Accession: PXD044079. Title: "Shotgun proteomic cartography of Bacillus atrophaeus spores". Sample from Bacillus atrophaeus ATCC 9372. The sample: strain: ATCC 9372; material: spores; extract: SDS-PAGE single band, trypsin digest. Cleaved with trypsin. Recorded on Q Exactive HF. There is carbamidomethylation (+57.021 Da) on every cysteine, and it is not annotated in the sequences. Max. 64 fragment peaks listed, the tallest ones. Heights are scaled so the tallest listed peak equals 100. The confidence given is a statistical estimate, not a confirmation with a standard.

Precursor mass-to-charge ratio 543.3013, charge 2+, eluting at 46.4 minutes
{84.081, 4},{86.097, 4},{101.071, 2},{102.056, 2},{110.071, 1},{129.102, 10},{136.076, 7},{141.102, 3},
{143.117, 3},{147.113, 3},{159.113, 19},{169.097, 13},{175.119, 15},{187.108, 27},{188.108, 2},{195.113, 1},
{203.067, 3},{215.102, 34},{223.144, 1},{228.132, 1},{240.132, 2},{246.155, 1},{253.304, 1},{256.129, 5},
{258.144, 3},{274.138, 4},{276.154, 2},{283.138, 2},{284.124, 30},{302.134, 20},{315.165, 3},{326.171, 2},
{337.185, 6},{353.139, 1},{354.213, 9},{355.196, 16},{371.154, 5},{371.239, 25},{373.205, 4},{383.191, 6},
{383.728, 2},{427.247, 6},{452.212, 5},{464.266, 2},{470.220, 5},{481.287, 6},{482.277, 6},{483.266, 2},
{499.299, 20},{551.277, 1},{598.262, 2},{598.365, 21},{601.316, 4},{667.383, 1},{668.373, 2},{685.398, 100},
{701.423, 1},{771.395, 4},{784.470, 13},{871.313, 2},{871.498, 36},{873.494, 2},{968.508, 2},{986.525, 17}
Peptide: VDSVSVQPVR
Reliability: firm
Precursor error: +0.3 ppm
Matched intensity: 73%
Backbone bonds with an ion: 8 of 9
From protein: ATP-dependent zinc metalloprotease FtsH (ftsH, A0ABN3ZFS3)
Position in protein: 49-58
Species: Bacillus atrophaeus
Measured neutral mass: 1084.588 Da
Order taken from the database: P8-V9
Peak identities:
  685.398 y(6)
  871.498 y(8)
  215.102 b(2)
  284.124 b(3)-18
  187.108 a(2)
  371.239 y(3)
  598.365 y(5)
  302.134 b(3)
  499.299 y(4)
  986.525 y(9)
  175.119 y(1)
  784.470 y(7)
  354.213 y(3)-17
  383.191 b(4)-18
  427.247 y(8)-18(2+)
  481.287 y(4)-18
  470.220 b(5)-18
  373.205 internal SVSV
  274.138 a(3)
  315.165 internal SVQ
  203.067 internal DS
  968.508 y(9)-18
  668.373 y(6)-17
  101.071 imm Q
  383.728 y(7)-18(2+)
  667.383 y(6)-18
  228.132 internal VQ